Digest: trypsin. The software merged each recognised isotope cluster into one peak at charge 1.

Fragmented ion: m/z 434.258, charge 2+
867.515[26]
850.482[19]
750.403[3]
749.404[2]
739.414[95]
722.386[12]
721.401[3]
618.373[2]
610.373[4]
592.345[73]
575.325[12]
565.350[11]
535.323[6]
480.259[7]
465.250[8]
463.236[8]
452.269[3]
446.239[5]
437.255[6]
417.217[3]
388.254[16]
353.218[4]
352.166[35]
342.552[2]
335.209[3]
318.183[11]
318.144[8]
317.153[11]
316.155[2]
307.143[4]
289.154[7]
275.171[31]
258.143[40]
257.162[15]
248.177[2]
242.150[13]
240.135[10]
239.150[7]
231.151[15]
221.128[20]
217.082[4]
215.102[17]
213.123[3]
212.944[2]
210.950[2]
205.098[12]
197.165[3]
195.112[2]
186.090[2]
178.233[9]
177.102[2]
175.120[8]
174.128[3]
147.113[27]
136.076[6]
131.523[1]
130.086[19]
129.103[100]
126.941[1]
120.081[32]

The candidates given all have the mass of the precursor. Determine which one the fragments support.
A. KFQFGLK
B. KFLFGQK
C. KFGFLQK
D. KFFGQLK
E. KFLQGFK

Candidate C. b and y ion matches: 4 for A, 6 for B, 8 for C, 6 for D and 5 for E.

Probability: 0.99
Fragment annotation: immonium F at 120.081 | y1-H2O at 129.103 | y1-NH3 at 130.086 | y1 at 147.113 | int FG-CO at 177.102 | int FG at 205.098 | int LQ at 242.150 | a2 at 248.177 | y2-H2O at 257.162 | y2-NH3 at 258.143 | y2 at 275.171 | int GFL at 318.183 | int FGF at 352.166 | y3 at 388.254 | int GFLQ at 446.239 | b4-NH3 at 463.236 | int FGFL at 465.250 | b4 at 480.259 | y4 at 535.323 | y5 at 592.345 | b6 at 721.401 | y6-NH3 at 722.386 | y6 at 739.414